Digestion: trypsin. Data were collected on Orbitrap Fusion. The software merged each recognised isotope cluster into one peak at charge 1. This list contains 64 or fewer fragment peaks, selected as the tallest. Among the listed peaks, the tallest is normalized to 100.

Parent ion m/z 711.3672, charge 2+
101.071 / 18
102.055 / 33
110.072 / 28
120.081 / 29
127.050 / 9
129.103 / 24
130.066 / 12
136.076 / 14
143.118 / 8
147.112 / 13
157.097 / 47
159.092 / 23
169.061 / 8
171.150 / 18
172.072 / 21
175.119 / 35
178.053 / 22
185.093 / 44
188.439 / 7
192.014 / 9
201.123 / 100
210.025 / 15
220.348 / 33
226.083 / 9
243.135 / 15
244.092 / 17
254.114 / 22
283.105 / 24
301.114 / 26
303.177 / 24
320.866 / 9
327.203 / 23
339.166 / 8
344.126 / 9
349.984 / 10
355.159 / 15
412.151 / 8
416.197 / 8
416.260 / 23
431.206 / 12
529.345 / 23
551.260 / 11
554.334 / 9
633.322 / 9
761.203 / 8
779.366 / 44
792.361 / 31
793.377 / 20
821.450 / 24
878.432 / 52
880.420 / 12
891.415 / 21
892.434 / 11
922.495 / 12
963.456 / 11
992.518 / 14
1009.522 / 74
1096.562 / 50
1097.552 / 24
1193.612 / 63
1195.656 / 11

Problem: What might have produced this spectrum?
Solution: DLPSSTYELLQR (confidence 99%)

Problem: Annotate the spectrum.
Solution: 175.119: y1, 303.177: y2, 416.260: y3, 529.345: y4, 821.450: y6, 922.495: y7, 1009.522: y8, 1096.562: y9, 1193.612: y10, 201.123: a2, 101.071: imm(Q), 102.055: imm(E), 136.076: imm(Y)

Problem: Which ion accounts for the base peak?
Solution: m/z 201.123: a2, the first 2 residues (DL), charge 1+, minus CO.

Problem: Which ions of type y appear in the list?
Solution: y1, y2, y3, y4, y6, y7, y8, y9 and y10.

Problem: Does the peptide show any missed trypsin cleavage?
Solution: No site was missed.

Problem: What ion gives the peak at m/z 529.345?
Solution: m/z 529.345 corresponds to y4, i.e. the last 4 residues (LLQR), charge 1+.